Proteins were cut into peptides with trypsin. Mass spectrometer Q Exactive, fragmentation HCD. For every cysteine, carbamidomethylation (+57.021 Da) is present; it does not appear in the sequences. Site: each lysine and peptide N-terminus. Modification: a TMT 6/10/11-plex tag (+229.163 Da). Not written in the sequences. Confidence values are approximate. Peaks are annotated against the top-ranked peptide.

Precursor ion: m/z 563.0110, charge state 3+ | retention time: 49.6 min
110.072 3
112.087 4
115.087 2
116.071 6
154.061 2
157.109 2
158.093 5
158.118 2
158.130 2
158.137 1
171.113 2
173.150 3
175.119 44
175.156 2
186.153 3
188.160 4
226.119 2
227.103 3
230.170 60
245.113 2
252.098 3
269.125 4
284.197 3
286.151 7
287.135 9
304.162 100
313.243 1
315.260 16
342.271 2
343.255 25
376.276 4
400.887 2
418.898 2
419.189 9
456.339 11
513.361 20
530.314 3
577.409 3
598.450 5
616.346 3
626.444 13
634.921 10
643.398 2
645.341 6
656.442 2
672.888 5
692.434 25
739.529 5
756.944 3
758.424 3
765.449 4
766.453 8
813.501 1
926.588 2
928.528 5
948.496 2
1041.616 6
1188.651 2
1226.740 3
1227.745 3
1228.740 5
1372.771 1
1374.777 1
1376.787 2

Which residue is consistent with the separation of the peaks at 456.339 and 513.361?
The gap comes to 57.022. The residue that fits is glycine (G), residue mass 57.021.

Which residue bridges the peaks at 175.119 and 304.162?
Observed difference: 129.043. Matching residue: glutamate (E). Residue mass: 129.043.

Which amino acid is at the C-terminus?
R = arginine.

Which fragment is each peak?
| m/z | ion |
|---|---|
| 175.119 | y(1)+ |
| 304.162 | y(2)+ |
| 419.189 | y(3)+ |
| 948.496 | y(6)+ |
| 616.346 | y(9)++ |
| 672.888 | y(10)++ |
| 343.255 | b(1)+ |
| 456.339 | b(2)+ |
| 513.361 | b(3)+ |
| 626.444 | b(4)+ |
| 739.529 | b(5)+ |
| 577.409 | b(7)++ |
| 634.921 | b(8)++ |
| 692.434 | b(9)++ |
| 157.109 | y(1)-H2O+ |
| 158.093 | y(1)-NH3+ |
| 286.151 | y(2)-H2O+ |
| 287.135 | y(2)-NH3+ |
| 315.260 | a(1)+ |
| 598.450 | a(4)+ |
| 171.113 | int LG |
| 284.197 | int LGL |
| 530.314 | int GKD |
| 643.398 | int LGKD |
| 645.341 | int GKDD |
| 112.087 | Imm-R-NH3 |
| 230.170 | tag ion |

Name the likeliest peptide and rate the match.
ILGLLGKDDER (prob. 99%)

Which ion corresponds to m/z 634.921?
The peak at m/z 634.921 is b(8)++: the first 8 residues (ILGLLGKD), charge 2+.

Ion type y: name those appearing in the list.
y1, y2, y3, y6, y9 and y10.

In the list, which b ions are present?
b1, b2, b3, b4, b5, b7, b8 and b9.